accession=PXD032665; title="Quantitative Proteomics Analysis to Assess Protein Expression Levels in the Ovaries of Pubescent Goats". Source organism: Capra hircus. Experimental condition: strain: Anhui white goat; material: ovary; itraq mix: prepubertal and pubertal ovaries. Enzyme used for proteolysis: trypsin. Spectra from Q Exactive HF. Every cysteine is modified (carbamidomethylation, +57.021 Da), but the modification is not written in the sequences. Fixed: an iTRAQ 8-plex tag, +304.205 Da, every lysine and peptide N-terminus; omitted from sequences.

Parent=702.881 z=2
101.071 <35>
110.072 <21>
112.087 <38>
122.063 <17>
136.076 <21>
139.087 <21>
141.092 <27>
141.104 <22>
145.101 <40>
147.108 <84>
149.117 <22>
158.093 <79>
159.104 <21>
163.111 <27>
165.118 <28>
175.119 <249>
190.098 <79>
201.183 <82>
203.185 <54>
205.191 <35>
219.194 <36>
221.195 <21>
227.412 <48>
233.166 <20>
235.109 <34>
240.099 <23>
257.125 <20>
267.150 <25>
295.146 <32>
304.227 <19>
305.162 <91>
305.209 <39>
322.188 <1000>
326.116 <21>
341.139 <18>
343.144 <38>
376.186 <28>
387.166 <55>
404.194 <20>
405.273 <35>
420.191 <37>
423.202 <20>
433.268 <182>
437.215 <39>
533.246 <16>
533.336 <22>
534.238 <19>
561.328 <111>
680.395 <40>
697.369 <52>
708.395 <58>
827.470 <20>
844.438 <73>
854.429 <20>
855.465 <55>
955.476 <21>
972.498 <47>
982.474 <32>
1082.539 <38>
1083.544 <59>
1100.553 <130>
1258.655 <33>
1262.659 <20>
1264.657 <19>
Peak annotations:
y1: 175.119
y2: 322.188
y3: 437.215
y5: 697.369
y6: 844.438
y7: 972.498
b1: 433.268
b2: 561.328
b3: 708.395
b4: 855.465
y1-NH3: 158.093
y2-NH3: 305.162
y3-NH3: 420.191
y7-NH3: 955.476
a1: 405.273
a2: 533.336
a3: 680.395
a4: 827.470
int(FF-CO): 267.150
int(FF): 295.146
int(FID): 376.186
int(QFF): 423.202
imm(Q): 101.071
imm(R-NH3): 112.087
Leading candidate: QQFFIDFR
Conf.: 99%
Mods: only the fixed ones | Molecular formula: C60[13C]7H97N16[15N]O16 | Calculated monoisotopic mass: 1403.7504 Da | Intensity explained: 63% | Bond coverage: 7 of 7 | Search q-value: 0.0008